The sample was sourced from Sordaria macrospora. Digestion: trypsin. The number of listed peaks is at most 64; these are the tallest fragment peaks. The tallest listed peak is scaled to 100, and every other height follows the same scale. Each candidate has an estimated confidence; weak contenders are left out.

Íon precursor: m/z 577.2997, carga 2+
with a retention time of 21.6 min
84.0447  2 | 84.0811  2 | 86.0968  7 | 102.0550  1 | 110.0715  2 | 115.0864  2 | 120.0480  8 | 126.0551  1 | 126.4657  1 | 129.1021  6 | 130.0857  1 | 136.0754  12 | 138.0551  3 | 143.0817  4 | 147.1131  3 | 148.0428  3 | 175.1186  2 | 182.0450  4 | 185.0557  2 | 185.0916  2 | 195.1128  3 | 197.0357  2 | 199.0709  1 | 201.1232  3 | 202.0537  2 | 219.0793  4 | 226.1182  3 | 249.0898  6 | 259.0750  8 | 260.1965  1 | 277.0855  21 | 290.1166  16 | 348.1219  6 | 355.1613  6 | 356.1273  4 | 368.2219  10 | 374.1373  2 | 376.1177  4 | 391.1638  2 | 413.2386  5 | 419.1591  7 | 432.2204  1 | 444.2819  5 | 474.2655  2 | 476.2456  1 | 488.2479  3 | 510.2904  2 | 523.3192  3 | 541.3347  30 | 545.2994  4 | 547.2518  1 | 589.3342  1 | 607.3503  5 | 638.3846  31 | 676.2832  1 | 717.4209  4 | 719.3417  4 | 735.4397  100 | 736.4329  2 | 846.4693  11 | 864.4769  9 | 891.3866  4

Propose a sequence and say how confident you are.
AAM[Oxidation]EPPPPSLK, probability 0.99

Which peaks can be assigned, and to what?
84.0447 (E-H2O immonium) | 84.0811 (K-NH3 immonium) | 86.0968 (L/I immonium) | 102.0550 (E immonium) | 115.0864 (a2) | 129.1021 (y1-H2O) | 130.0857 (y1-NH3) | 143.0817 (b2) | 147.1131 (y1) | 185.0916 (PS internal) | 195.1128 (PP internal) | 201.1232 (SL internal) | 219.0793 (AM[Oxidation] internal) | 226.1182 (b3-CH4SO) | 249.0898 (M[Oxidation]E-CO internal) | 259.0750 (M[Oxidation]E-H2O internal) | 260.1965 (y2) | 277.0855 (M[Oxidation]E internal) | 290.1166 (b3) | 348.1219 (AM[Oxidation]E internal) | 355.1613 (b4-CH4SO) | 356.1273 (M[Oxidation]EP-H2O internal) | 368.2219 (y7++) | 374.1373 (M[Oxidation]EP internal) | 391.1638 (a4) | 419.1591 (b4) | 444.2819 (y4) | 523.3192 (y5-H2O) | 541.3347 (y5) | 545.2994 (precursor-CH4SO++) | 589.3342 (PPPPSL internal) | 638.3846 (y6) | 717.4209 (y7-H2O) | 735.4397 (y7) | 846.4693 (y8-H2O) | 864.4769 (y8)

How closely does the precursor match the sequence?
A theoretical m/z of 577.2997 puts the error at 0.0 ppm.

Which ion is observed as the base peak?
m/z 735.4397 represents y7, namely the last 7 residues (PPPPSLK), charge 1+.